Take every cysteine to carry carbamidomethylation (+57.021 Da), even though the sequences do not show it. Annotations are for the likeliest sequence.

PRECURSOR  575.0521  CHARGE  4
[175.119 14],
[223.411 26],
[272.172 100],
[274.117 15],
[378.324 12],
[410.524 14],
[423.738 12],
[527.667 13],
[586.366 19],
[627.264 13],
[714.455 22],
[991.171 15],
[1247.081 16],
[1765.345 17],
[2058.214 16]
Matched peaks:
y1 +R	175.119
y5	586.366
y6 +K	714.455
Leading candidate: KGVTHEQLGMQMNEKANLLR [possible, 60%] / something unlisted [possible, 40%]

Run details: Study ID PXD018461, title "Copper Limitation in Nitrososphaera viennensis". The biological material was derived from Nitrososphaera viennensis EN76. Cleavage enzyme: trypsin. The instrument used was Q Exactive Plus. Peaks come from MaxQuant's processed lists, in which most multiply charged fragments are given as 1+.